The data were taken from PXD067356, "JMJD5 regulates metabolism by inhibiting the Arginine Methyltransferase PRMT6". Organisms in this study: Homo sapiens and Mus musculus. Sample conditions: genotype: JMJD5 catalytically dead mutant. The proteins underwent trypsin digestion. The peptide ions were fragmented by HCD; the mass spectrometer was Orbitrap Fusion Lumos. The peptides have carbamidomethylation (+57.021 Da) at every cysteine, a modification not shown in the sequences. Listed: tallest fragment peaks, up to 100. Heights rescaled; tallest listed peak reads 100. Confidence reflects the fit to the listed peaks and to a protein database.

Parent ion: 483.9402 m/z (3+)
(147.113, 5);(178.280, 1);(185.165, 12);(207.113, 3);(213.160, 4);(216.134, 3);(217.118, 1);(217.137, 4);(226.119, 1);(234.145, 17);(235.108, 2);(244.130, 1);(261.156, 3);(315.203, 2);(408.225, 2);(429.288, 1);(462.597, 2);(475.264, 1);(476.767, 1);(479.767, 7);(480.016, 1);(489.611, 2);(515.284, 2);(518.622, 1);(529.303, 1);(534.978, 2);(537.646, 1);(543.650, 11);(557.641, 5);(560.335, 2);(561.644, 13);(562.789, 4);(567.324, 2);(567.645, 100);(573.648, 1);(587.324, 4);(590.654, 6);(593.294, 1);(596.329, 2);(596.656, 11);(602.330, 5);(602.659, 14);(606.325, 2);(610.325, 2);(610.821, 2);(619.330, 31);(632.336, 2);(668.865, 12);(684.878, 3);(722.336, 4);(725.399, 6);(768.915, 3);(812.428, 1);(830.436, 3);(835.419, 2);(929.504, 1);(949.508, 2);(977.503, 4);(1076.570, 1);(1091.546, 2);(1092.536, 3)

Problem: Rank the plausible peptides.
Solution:
  IVISRSTSPTFNK 99%

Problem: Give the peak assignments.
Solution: 147.11 = y1 +K | 261.16 = y2 +N | 408.23 = y3 +F | 606.33 = y5 +PT | 562.79 = y10²⁺ | 619.33 = y11²⁺ +I | 668.87 = y12²⁺ +V | 213.16 = b2 +IV | 244.13 = y2-NH3 | 610.33 = y11-H2O²⁺ | 610.82 = y11-NH3²⁺ | 185.17 = a2

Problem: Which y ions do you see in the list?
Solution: y1, y2, y3, y5, y10, y11 and y12.

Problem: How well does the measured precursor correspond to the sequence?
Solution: Calc. m/z 483.9402, error 0.0 ppm.

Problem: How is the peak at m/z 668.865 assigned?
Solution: m/z 668.865 is due to y12²⁺, that is, the last 12 residues (VISRSTSPTFNK), charge 2+.